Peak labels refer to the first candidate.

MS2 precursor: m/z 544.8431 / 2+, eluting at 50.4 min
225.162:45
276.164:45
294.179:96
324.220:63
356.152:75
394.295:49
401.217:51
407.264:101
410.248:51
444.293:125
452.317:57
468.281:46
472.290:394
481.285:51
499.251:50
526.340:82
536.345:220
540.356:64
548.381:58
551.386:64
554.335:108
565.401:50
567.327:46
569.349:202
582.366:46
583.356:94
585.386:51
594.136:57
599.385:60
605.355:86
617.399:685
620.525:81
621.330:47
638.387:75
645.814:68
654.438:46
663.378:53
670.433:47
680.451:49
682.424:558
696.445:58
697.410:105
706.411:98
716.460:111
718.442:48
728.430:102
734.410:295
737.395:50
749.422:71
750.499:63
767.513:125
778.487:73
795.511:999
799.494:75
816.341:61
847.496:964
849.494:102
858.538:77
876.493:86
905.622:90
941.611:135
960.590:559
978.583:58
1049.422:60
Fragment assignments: y2 = 294.179, y3 = 407.264, y5 = 617.399, y6 = 716.460, y7 = 847.496, y8 = 960.590, b4 = 472.290, b5 = 569.349, b6 = 682.424, b7 = 795.511, b2-NH3 = 225.162, b5-H2O^2 = 276.164, b7-NH3 = 778.487, a4 = 444.293, a6 = 654.438, a7 = 767.513, prec-NH3^2 = 536.345, internal PLLK = 452.317
Match: KLMVPLLKF
Assignment confidence: very high, 99%
PTMs: none; Precursor mass error: -10.2 ppm; Share of listed intensity explained: 62%; Precursor neutral mass: 1087.672 Da

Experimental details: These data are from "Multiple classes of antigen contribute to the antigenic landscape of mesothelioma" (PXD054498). The sample was taken from Homo sapiens. Experimental condition: material: pleural effusion cells; clinical group: epithelioid malignant pleural mesothelioma; extract: HLA class I peptides (W6/32 immunoprecipitation). Enzyme: none (no digestion step). The data come from Bruker Daltonics timsTOF series.